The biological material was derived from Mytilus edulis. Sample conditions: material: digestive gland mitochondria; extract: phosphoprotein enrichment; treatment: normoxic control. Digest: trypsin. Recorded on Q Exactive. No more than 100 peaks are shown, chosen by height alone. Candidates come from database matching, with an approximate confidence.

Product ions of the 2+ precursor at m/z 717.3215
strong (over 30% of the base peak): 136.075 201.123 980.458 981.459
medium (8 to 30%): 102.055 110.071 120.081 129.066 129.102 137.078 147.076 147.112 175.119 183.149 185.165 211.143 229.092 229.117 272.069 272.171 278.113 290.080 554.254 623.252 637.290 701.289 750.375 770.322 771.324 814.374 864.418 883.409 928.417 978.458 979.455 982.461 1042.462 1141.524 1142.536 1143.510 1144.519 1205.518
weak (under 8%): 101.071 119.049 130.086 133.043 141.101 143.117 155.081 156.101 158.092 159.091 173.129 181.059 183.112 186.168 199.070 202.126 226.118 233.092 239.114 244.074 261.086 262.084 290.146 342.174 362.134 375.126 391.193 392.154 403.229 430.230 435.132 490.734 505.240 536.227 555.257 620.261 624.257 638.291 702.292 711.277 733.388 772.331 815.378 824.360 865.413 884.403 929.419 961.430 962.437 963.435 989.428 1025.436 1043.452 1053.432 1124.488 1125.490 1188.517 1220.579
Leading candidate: DIYNNIM(+15.99)YTDR (0.99)
Molecular formula: C61H92N16O22S
Theoretical neutral mass: 1432.6293 Da
Error: -0.6 ppm
Bond coverage: 9 of 10
Precursor neutral mass: 1432.628 Da
Order not shown by the fragments: D1-I2
Interpreted peaks:
- imm(Y), 136.08
- a2, 201.12
- y1, 175.12
- y8-CH4SO, 978.46
- y5-CH4SO, 637.29
- y4, 554.25
- y9-CH4SO, 1141.52
- y5, 701.29
- y7-CH4SO, 864.42
- y6-CH4SO, 750.38
- b2, 229.12
- y8, 1042.46
- y7, 928.42
- y9, 1205.52
- b8-CH4SO, 979.46
- y6, 814.37
- y9-CH4SO isotope, 1142.54
- imm(Y) isotope, 137.08
- y3, 391.19
- y7 isotope, 929.42
- b8, 1043.45
- y5 isotope, 702.29
- y2, 290.15
- internal NNI, 342.17
- y5-CH4SO isotope, 638.29
- b8-H2O, 1025.44
- a2 isotope, 202.13
- b5, 620.26
- y1-NH3, 158.09
- y6 isotope, 815.38
- y4 isotope, 555.26
- internal YNN, 392.15
- internal IYNN, 505.24